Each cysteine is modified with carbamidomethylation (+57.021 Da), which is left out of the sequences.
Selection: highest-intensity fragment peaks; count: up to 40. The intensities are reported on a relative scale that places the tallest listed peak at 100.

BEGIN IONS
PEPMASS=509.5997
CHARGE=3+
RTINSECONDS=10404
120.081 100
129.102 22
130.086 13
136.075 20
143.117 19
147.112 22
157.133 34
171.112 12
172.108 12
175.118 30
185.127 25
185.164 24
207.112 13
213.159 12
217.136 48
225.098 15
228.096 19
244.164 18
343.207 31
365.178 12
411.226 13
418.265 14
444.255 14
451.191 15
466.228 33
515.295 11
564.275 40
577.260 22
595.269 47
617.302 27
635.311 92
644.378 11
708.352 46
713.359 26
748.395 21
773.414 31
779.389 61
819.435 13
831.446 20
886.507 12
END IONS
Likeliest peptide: HSPELAIALETW(+31.99)K (confidence 90%)
Modified residues: dioxidation on W12 | Formula: C69H107N17O22 | Monoisotopic mass: 1525.7777 Da | Share of listed intensity explained: 52% | Backbone bonds with an ion: 10 of 12
Matched peaks: 129.10 y1-H2O | 130.09 y1-NH3 | 147.11 y1 | 157.13 internal LA-CO | 185.13 internal LA | 225.10 b2 | 365.18 y2 | 451.19 b4 | 466.23 y3 | 564.28 b5 | 577.26 y4-H2O | 595.27 y4 | 617.30 b6-H2O | 635.31 b6 | 708.35 y5 | 748.40 b7 | 779.39 y6 | 819.44 b8

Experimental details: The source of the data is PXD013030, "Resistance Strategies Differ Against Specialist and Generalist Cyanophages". Recorded for this sample: organism: Synechococcus; treatment: cyanophage infection. The digest was prepared with trypsin. Spectra were acquired by HCD fragmentation; the instrument was Q Exactive.